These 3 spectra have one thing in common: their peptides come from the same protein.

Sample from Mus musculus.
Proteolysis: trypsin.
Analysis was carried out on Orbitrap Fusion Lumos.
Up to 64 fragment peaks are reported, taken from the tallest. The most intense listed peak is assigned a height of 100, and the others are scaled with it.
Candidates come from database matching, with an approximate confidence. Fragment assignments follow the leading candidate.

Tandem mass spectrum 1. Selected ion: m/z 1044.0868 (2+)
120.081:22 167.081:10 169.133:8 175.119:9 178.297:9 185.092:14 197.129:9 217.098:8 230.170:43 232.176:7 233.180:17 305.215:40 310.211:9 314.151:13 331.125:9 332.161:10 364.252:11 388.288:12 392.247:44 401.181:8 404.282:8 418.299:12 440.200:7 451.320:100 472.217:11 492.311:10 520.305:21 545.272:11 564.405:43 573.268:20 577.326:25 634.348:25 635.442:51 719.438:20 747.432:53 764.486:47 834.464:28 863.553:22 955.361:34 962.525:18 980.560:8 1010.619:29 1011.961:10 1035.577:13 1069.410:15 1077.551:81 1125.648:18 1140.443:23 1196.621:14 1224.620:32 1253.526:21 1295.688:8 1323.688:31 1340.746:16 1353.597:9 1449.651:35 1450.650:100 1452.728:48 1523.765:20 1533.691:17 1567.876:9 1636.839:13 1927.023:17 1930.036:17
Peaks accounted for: 451.320 [y(1)], 564.405 [y(2)], 635.442 [y(3)], 764.486 [y(4)], 863.553 [y(5)], 1010.619 [y(6)], 1125.648 [y(7)], 1340.746 [y(9)], 1567.876 [y(12)], 392.247 [b(1)], 520.305 [b(2)], 577.326 [b(3)], 634.348 [b(4)], 747.432 [b(5)], 834.464 [b(6)], 962.525 [b(7)], 1077.551 [b(8)], 1224.620 [b(9)], 1323.688 [b(10)], 1452.728 [b(11)], 1523.765 [b(12)], 1636.839 [b(13)], 364.252 [a(1)], 492.311 [a(2)], 719.438 [a(5)], 1196.621 [a(9)], 1295.688 [a(10)], 1035.577 [precursor-NH3 2+], 331.125 [int(SQD)], 120.081 [immonium F], 305.215 [tag ion]
Ranked matches:
  (+304.21)-SQGGLSQDFVEALK(+304.21): confident

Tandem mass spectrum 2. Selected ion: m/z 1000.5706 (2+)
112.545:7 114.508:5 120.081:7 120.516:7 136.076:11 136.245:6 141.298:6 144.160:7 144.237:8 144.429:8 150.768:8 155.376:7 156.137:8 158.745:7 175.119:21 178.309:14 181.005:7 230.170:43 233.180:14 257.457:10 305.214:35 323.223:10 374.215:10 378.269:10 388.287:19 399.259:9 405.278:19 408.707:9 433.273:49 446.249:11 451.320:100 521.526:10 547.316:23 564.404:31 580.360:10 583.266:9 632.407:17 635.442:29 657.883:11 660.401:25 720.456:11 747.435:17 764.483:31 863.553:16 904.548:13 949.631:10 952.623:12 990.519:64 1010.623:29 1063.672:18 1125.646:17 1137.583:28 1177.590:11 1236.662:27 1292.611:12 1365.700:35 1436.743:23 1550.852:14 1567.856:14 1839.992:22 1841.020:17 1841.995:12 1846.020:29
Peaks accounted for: 451.320 [y(1)], 564.404 [y(2)], 635.442 [y(3)], 764.483 [y(4)], 863.553 [y(5)], 1010.623 [y(6)], 1125.646 [y(7)], 1567.856 [y(12)], 433.273 [b(1)], 547.316 [b(3)], 660.401 [b(4)], 747.435 [b(5)], 990.519 [b(7)], 1137.583 [b(8)], 1236.662 [b(9)], 1365.700 [b(10)], 1436.743 [b(11)], 1550.852 [y(12)-NH3], 405.278 [a(1)], 632.407 [a(4)], 120.081 [immonium F], 305.214 [tag ion]
Ranked matches:
  (+304.21)-QGGLSQDFVEALK(+304.21): confident

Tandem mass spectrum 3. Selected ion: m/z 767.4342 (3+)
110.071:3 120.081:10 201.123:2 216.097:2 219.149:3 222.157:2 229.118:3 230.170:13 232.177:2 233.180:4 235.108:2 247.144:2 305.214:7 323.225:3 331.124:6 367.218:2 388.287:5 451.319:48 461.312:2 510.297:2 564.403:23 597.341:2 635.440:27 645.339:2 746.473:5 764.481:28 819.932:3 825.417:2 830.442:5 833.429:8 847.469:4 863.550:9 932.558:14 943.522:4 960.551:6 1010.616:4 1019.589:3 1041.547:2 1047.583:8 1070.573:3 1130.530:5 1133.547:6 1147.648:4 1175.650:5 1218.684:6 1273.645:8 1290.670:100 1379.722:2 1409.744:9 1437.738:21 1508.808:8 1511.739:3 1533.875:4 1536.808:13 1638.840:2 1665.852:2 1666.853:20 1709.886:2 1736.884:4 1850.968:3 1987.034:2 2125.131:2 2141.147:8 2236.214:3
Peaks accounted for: 451.319 [y(1)], 564.403 [y(2)], 635.440 [y(3)], 764.481 [y(4)], 863.550 [y(5)], 1010.616 [y(6)], 461.312 [b(1)], 367.218 [b(4) 2+], 847.469 [b(6)], 960.551 [b(7)], 1047.583 [b(8)], 1175.650 [b(9)], 1290.670 [b(10)], 1437.738 [b(11)], 1536.808 [b(12)], 1665.852 [b(13)], 833.429 [b(13) 2+], 1736.884 [b(14)], 746.473 [y(4)-H2O], 830.442 [b(6)-NH3], 943.522 [b(7)-NH3], 1273.645 [b(10)-NH3], 932.558 [a(7)], 1019.589 [a(8)], 1147.648 [a(9)], 1409.744 [a(11)], 1508.808 [a(12)], 201.123 [int(LS)], 216.097 [int(SQ)], 219.149 [int(FV-CO)], 229.118 [int(VE)], 247.144 [int(FV)], 331.124 [int(SQD)], 120.081 [immonium F], 305.214 [tag ion]
Ranked matches:
  (+304.21)-RGSQGGLSQDFVEALK(+304.21): confident

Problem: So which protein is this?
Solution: Probable D-lactate dehydrogenase, mitochondrial (Ldhd, Q7TNG8).

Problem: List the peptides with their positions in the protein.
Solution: RGSQGGLSQDFVEALK (21-36), SQGGLSQDFVEALK (23-36), QGGLSQDFVEALK (24-36).

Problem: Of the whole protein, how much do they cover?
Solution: Coverage: 16 of 484 residues, 3%.